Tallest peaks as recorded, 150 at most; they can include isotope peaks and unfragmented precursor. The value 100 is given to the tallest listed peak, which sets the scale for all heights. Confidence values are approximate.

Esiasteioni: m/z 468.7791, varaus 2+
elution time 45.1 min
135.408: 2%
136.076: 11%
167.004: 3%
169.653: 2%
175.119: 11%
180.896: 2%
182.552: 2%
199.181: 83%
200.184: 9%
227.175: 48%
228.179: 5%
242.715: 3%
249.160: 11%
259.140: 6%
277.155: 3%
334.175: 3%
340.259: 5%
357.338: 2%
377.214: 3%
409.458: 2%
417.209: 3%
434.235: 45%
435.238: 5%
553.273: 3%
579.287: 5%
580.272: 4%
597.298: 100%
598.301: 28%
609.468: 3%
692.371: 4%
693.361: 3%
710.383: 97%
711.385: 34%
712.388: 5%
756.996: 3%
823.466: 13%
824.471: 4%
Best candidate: ILLGTTYR, secure
Intensity explained: 82% | Backbone bonds with an ion: 4 of 7 | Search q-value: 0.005 | From protein: DNA-dependent protein kinase catalytic subunit (PRKDC, P78527) | Neutral mass: 935.544 Da | Cleavage: one end was not made by the enzyme | Residues the ladder does not order: G4-Y7
Peak labels: imm(Y) (136.076), y(1) (175.119), a(2) (199.181), a(2)+i (200.184), b(2) (227.175), b(2)+i (228.179), b(3) (340.259), y(5)-H2O (579.287), y(5)-NH3 (580.272), y(5) (597.298), y(5)+i (598.301), y(6)-H2O (692.371), y(6)-NH3 (693.361), y(6) (710.383), y(6)+i (711.385), y(6)+2i (712.388), y(7) (823.466), y(7)+i (824.471)

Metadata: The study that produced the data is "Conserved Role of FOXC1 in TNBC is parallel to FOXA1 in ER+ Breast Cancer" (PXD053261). The sample comes from Homo sapiens. RIME pull-down of endogenous FOXC1 interactors in two triple-negative breast cancer cell lines (BT-549 and Hs578t), compared with matched IgG negative controls, to identify FOXC1 cofactors. Two biological replicates per antibody and cell line. Proteins were digested with trypsin. The fragmentation method was HCD, and the measurements were made on Q Exactive HF.